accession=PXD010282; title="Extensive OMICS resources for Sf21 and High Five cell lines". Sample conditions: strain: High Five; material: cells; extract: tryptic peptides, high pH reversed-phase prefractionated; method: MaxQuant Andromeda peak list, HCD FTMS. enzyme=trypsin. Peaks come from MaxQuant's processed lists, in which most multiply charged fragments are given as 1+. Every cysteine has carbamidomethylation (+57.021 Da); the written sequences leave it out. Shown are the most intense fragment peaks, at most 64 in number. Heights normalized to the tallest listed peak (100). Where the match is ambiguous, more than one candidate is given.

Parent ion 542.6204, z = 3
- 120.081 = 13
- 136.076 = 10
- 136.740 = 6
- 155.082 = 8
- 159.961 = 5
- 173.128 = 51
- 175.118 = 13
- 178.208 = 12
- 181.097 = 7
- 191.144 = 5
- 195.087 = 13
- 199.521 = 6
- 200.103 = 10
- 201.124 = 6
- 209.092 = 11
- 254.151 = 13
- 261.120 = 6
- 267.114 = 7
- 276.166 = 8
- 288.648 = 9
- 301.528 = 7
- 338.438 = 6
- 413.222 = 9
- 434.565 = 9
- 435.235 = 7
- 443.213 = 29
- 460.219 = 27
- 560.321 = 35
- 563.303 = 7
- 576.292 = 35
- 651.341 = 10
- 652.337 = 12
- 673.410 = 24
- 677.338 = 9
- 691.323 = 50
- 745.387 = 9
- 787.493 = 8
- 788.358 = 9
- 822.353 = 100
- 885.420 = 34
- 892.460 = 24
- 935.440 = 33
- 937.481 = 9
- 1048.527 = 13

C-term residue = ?
Arginine, R.

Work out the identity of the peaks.
m/z 175.12: y_1 +R
m/z 276.17: y_2 +T
m/z 413.22: y_3 +H
m/z 576.29: y_4 +Y
m/z 288.65: y_4^2
m/z 691.32: y_5 +D
m/z 822.35: y_6 +M
m/z 935.44: y_7 +L
m/z 1048.53: y_8 +L
m/z 651.34: y_11^2 +PGV
m/z 209.09: b_2-NH3
m/z 560.32: b_6-H2O
m/z 673.41: b_7-H2O
m/z 155.08: internal-PG
m/z 254.15: internal-VPG
m/z 136.08: imm. Y

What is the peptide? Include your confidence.
QPVPGVLLMDYHTR (0.99)

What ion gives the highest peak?
m/z 822.353 is due to y_6, that is, the last 6 residues (MDYHTR), charge 1+.

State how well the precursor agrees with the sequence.
The error is -0.1 ppm, given a calculated m/z of 542.6205.